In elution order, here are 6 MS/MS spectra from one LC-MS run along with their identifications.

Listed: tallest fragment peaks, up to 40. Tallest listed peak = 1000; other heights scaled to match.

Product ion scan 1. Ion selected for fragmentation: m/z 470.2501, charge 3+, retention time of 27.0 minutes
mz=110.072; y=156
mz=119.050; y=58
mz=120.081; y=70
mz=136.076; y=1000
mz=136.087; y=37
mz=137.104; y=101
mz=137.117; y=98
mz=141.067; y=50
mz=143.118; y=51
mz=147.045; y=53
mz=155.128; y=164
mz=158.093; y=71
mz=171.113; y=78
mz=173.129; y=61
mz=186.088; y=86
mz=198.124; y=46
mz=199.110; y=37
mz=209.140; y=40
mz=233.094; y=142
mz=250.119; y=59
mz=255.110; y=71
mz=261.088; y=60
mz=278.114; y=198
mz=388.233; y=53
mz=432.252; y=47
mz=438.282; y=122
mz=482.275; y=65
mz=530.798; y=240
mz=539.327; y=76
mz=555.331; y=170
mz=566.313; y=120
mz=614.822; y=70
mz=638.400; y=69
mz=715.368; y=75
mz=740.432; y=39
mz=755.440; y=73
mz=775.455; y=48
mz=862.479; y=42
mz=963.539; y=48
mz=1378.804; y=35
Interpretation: YNAPTSHVTPSVK(+8.01)
Assignment confidence: 0.99
Could also be: none close
Share of listed intensity explained: 71%
Cleavages seen: 9 of 12
Taxon: Homo sapiens
Peak labels: immonium H = 110.072, immonium Y = 136.076, y1-H2O = 137.117, y1 = 155.128, internal NA-CO = 158.093, internal PT-CO = 171.113, internal NA = 186.088, internal PT = 199.110, a2 = 250.119, b2-NH3 = 261.088, b2 = 278.114, y7++ = 388.233, y4 = 438.282, y9++ = 482.275, y10++ = 530.798, y5 = 539.327, y11++ = 566.313, y12-NH3++ = 614.822, y6 = 638.400, y7 = 775.455, y8 = 862.479, y9 = 963.539

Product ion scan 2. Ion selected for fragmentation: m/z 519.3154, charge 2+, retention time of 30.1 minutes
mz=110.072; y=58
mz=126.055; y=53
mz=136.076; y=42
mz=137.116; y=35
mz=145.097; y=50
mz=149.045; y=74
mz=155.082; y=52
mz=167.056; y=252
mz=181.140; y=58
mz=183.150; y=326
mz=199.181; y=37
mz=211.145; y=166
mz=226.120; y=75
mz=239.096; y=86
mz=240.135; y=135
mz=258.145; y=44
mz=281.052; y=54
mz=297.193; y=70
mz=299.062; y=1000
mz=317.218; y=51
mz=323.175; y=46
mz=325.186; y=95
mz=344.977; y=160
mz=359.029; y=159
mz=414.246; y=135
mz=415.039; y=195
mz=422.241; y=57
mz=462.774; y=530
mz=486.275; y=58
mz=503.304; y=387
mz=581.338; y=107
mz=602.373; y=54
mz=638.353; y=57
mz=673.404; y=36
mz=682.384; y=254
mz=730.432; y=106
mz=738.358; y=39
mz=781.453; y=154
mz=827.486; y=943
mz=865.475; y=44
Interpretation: LPPGAVPPGAR(+6.02)
Assignment confidence: 0.99
Could also be: none close
Share of listed intensity explained: 49%
Cleavages seen: 7 of 10
Taxon: Homo sapiens
Peak labels: internal PG = 155.082, y1 = 181.140, a2 = 183.150, b2 = 211.145, internal PGA = 226.120, internal PPGA = 323.175, internal PGAV = 325.186, y9++ = 414.246, internal PPGAV = 422.241, y10++ = 462.774, y5-NH3 = 486.275, y5 = 503.304, y6 = 602.373, y7 = 673.404, y8 = 730.432, y9 = 827.486

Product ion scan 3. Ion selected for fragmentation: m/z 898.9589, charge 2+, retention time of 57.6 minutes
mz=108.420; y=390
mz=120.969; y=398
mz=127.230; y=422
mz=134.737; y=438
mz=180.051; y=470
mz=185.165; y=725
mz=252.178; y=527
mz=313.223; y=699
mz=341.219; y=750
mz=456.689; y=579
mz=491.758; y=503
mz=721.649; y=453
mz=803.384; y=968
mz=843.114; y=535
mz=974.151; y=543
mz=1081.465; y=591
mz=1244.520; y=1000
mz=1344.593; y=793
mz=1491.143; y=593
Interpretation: LVGAIVYYDGQHNDAR(+6.02)
Assignment confidence: 0.85
Could also be: none close
Share of listed intensity explained: 46%
Cleavages seen: 5 of 15
Taxon: Homo sapiens
Peak labels: a2 = 185.165, y2 = 252.178, a4 = 313.223, b4 = 341.219, y7 = 803.384, y9 = 1081.465, y10 = 1244.520

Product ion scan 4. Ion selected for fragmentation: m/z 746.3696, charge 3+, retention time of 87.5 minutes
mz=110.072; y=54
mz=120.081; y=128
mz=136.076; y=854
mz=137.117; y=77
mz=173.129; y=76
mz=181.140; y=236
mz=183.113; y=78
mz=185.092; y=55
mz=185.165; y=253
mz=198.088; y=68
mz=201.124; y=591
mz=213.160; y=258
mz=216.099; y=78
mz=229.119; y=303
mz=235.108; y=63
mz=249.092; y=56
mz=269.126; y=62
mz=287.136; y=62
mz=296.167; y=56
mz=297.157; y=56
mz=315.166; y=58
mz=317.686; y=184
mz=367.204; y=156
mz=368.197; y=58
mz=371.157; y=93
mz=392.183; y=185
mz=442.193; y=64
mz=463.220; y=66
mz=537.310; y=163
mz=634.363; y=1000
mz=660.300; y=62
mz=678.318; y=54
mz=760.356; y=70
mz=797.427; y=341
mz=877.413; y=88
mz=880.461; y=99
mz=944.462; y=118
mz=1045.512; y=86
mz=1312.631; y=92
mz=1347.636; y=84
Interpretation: DLYANTVLSGGTTM(+15.99)YPGIADR(+6.02)
Assignment confidence: 0.99
Could also be: none close
Share of listed intensity explained: 87%
Cleavages seen: 13 of 20
Peak labels: immonium Y = 136.076, y1 = 181.140, internal VL-CO = 185.165, internal NT-H2O = 198.088, a2 = 201.124, internal VL = 213.160, internal NT = 216.099, b2 = 229.119, internal YA = 235.108, internal TM(+15.99) = 249.092, internal ANT-H2O = 269.126, internal ANT = 287.136, y2 = 296.167, internal NTV-H2O = 297.157, internal NTV = 315.166, y6++ = 317.686, y3 = 367.204, b3 = 392.183, b4 = 463.220, y5 = 537.310, y6 = 634.363, b6-H2O = 660.300, b6 = 678.318, b7-NH3 = 760.356, y7 = 797.427, y8-CH4SO = 880.461, y8 = 944.462, y9 = 1045.512, y13 = 1347.636

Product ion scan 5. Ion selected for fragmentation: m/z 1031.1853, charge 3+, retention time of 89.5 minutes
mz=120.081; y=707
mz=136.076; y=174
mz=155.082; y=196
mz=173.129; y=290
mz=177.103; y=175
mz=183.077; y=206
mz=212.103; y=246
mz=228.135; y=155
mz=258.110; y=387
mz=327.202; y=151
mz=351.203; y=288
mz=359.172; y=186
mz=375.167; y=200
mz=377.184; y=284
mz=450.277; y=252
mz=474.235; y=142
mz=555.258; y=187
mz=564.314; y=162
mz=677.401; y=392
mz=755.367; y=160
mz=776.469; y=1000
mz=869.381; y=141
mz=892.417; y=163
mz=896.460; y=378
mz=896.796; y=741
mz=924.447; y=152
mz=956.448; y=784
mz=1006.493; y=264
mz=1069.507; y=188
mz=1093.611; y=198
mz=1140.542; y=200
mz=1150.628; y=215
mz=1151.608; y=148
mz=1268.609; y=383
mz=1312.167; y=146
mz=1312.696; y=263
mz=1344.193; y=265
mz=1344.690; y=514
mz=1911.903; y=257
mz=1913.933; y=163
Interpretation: EAGFPPGVVNIVPGYGPTAGAAISSHM(+15.99)DIDK(+8.01)
Assignment confidence: 0.90
Could also be: none close
Share of listed intensity explained: 45%
Cleavages seen: 8 of 30
Taxon: Homo sapiens
Peak labels: immonium F = 120.081, immonium Y = 136.076, b2-H2O = 183.077, b3 = 258.110, internal VNI = 327.202, internal PPGV = 351.203, internal PGYG = 375.167, internal PPGVVN = 564.314, b8 = 755.367, y7 = 869.381, y19++ = 956.448, y9 = 1069.507, y10 = 1140.542, y12 = 1268.609, y27++ = 1344.193, y27++ isotope = 1344.690, y19 = 1911.903

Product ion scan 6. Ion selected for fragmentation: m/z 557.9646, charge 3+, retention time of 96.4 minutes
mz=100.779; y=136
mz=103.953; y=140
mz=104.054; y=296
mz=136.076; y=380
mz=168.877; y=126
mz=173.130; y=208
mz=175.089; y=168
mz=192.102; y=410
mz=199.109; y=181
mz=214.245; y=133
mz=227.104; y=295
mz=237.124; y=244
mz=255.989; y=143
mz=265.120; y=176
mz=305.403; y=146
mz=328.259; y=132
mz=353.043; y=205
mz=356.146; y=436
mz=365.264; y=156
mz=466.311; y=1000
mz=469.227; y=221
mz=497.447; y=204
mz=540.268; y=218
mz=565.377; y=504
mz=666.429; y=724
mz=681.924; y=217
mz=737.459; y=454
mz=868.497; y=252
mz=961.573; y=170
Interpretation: YTPEEIAMATVTALR(+6.02)
Assignment confidence: 0.99
Could also be: none close
Share of listed intensity explained: 66%
Cleavages seen: 7 of 14
Taxon: Homo sapiens
Peak labels: immonium M = 104.054, immonium Y = 136.076, internal TP = 199.109, internal PE = 227.104, a2 = 237.124, b2 = 265.120, internal PEE = 356.146, y3 = 365.264, y4 = 466.311, internal PEEIA = 540.268, y5 = 565.377, y6 = 666.429, y7 = 737.459, y8 = 868.497

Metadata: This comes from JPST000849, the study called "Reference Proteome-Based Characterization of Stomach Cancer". Organism of origin: Homo sapiens. Sample details: strain: SNU-16; material: cells; health: stomach cancer; fraction: fraction 6. Protease used: trypsin. The spectra come from Q Exactive, and fragmentation was by HCD.